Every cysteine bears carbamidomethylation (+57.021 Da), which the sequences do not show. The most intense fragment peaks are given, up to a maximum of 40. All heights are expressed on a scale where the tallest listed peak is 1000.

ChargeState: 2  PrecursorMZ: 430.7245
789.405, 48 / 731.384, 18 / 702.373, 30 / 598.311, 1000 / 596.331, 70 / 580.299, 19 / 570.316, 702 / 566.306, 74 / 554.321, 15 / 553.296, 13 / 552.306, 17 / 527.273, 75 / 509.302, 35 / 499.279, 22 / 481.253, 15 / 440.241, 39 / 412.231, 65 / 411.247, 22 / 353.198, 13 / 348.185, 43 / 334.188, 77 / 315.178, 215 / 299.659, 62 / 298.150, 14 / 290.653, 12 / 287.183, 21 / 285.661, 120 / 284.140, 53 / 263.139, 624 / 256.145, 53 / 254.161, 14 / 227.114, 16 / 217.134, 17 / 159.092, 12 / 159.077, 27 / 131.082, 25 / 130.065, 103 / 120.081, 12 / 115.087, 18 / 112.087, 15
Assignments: [(263.139, "y_2 +PF"), (702.373, "y_5 +RPW"), (789.405, "y_6 +S"), (159.077, "b_2 +AS"), (315.178, "b_3 +R"), (412.231, "b_4 +P"), (598.311, "b_5 +W"), (299.659, "b_5++"), (348.185, "b_6++ +P"), (298.150, "b_3-NH3"), (580.299, "b_5-H2O"), (290.653, "b_5-H2O++"), (131.082, "a_2"), (287.183, "a_3"), (570.316, "a_5"), (254.161, "RP internal"), (256.145, "PW-CO internal"), (284.140, "PW internal"), (440.241, "RPW internal"), (527.273, "SRPW internal"), (112.087, "imm(R-NH3)"), (120.081, "imm(F)"), (159.092, "imm(W)")]
Possible sequences: {"ASRPWPF": 0.99}
Chemical formula: C42H57N11O9
Monoisotopic mass: 859.4341 Da
Mass error: +0.4 ppm
Cleavages seen: 6 of 6
Organism: Homo sapiens
Observed mass: 859.434 Da

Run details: Organism of origin: Homo sapiens. MS2 fragmentation method: HCD.